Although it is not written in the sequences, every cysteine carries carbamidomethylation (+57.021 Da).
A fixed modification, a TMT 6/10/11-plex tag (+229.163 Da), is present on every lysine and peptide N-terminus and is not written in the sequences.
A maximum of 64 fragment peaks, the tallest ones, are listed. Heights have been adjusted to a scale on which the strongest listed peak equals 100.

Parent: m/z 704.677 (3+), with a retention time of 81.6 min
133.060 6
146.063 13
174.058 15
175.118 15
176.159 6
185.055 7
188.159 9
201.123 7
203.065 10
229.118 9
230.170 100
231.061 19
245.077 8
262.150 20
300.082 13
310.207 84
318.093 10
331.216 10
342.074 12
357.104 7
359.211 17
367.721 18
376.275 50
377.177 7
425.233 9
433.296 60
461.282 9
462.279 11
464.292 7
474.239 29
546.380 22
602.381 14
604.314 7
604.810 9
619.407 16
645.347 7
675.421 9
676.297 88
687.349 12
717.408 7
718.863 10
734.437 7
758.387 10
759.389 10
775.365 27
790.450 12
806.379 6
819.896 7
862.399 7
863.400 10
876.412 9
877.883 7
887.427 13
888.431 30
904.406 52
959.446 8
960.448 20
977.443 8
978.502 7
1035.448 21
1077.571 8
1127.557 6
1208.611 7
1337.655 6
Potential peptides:
  EDSDVEMVEDDSRK [secure, 99%]
Chemical formula: C80[13C]8H144N20[15N]2O35S | Theoretical neutral mass: 2111.0094 Da | Explained intensity: 63% | Bonds covered: 11 of 13 | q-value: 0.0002 | Protein: DNA mismatch repair protein Mlh1 (MLH1, P40692) | Observed mass: 2111.009 Da | Residues the ladder does not order: S3-D4, S12-R13
Explained peaks: 230.170 is tag ion | 676.297 is b4 | 310.207 is y3^2+ | 904.406 is b6 | 376.275 is y1 | 474.239 is b2 | 775.365 is b5 | 1035.448 is b7 | 231.061 is int(DD) | 367.721 is y4^2+ | 359.211 is b1 | 619.407 is y3 | 602.381 is y3-NH3 | 300.082 is int(DSD-H2O) | 718.863 is y10^2+ | 203.065 is int(DS) | 331.216 is a1 | 318.093 is int(DSD) | 229.118 is int(VE) | 604.810 is y8^2+ | 425.233 is y5^2+ | 876.412 is a6 | 1077.571 is y7 | 245.077 is int(ED) | 1208.611 is y8 | 185.055 is int(DS-H2O) | 978.502 is y6 | 717.408 is y4-NH3 | 734.437 is y4 | 819.896 is y12^2+ | 201.123 is int(VE-CO) | 1337.655 is y9

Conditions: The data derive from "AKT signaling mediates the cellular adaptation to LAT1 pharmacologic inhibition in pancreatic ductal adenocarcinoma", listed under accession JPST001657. The sample was obtained from Homo sapiens. Protease for the digest: trypsin. MS used: Q Exactive.